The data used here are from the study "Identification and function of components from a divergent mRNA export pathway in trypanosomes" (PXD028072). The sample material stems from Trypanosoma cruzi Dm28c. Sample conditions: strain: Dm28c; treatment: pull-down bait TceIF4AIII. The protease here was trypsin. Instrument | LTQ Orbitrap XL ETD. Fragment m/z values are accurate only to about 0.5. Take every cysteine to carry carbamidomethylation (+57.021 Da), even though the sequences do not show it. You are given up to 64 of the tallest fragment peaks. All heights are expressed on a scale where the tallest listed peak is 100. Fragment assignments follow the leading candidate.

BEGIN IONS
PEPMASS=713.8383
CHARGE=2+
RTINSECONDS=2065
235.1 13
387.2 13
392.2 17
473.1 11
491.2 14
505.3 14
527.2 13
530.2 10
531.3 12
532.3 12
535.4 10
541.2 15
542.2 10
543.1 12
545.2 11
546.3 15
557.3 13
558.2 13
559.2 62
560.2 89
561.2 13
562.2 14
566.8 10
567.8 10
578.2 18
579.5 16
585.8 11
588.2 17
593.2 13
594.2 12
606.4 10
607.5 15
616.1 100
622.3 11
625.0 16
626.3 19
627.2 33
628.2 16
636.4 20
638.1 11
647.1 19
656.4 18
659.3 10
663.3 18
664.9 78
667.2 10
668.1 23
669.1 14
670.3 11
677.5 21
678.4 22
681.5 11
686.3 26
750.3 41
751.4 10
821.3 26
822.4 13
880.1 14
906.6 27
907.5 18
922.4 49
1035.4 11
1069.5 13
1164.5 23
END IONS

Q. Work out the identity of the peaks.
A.
mz,ion
392.2,b3
505.3,b4
545.2,y4-NH3
562.2,y4
606.4,b5
659.3,b6-H2O
663.3,y5
750.3,y6
751.4,y6 isotope
821.3,y7
822.4,y7 isotope
922.4,y8
1035.4,y9
1164.5,y10

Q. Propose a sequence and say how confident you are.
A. YVELTASTEEER, probability 0.99

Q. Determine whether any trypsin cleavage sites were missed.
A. Missed sites: 0.

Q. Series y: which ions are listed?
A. y4, y5, y6, y7, y8, y9 and y10.

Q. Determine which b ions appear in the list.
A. b3, b4 and b5.

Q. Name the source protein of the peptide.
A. Heterogeneous nuclear ribonucleoprotein H/F (TCDM_07178, V5BF44), residues 98 to 109.